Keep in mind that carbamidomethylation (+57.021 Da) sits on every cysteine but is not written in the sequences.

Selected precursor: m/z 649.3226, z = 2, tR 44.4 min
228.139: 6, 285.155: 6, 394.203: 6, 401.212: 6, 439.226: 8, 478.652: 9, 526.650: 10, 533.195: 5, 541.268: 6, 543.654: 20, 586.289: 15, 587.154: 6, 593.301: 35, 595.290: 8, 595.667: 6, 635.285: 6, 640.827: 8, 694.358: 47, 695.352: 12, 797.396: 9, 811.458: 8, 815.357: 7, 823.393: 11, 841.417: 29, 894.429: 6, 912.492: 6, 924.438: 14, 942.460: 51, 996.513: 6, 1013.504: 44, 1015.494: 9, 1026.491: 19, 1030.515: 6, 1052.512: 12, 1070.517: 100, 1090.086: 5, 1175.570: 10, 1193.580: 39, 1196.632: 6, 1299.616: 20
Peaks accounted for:
m/z 593.301: y5
m/z 694.358: y6
m/z 841.417: y7
m/z 942.460: y8
m/z 1013.504: y9
m/z 1070.517: y10
m/z 285.155: b3
m/z 1026.491: b10
m/z 1052.512: y10-H2O
m/z 439.226: b5-H2O
m/z 586.289: b6-H2O
m/z 640.827: p-NH3 2+
Assignment: NLGATFTYGTPR
Probability correct: 0.99
Molecular formula: C58H88N16O18
Monoisotopic mass: 1296.6463 Da
Error: -12.0 ppm
Bond coverage: 7 of 11
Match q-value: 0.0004

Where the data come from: For digestion, trypsin was used. The mass spectrometer used for acquisition was timsTOF Pro.